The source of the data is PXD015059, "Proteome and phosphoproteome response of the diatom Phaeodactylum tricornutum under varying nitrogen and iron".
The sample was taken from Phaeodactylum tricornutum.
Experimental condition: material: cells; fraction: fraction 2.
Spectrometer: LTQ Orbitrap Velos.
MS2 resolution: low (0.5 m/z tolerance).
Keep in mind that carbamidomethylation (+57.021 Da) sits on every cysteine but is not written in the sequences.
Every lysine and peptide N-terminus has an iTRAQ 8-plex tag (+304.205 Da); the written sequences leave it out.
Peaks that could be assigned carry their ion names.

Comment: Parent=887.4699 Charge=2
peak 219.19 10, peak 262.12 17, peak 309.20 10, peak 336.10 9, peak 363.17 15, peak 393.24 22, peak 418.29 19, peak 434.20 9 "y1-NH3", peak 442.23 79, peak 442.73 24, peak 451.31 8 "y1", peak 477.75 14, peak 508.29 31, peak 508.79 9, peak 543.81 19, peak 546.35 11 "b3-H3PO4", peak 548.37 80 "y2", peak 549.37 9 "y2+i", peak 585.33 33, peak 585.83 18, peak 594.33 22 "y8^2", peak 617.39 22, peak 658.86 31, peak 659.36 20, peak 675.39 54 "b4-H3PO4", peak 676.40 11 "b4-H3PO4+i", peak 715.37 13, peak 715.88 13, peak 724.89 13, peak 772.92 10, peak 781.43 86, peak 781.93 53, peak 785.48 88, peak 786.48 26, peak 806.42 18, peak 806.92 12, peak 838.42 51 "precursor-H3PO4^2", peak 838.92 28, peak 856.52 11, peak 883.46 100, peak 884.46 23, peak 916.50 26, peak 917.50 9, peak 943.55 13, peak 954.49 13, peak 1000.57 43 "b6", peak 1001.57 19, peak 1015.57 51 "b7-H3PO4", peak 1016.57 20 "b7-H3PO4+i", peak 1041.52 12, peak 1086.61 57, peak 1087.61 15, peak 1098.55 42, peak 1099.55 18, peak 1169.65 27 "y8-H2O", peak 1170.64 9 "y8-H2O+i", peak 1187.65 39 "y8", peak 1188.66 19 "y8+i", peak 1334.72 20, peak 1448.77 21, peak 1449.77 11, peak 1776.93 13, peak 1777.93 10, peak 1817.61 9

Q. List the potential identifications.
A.
1. S[Phospho]DGENILP[Oxidation]PK | high

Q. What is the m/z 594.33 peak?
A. m/z 594.33 corresponds to y8^2, i.e. the last 8 residues (GENILPPK), charge 2+.

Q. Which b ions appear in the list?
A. b6.

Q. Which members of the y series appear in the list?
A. y1, y2 and y8.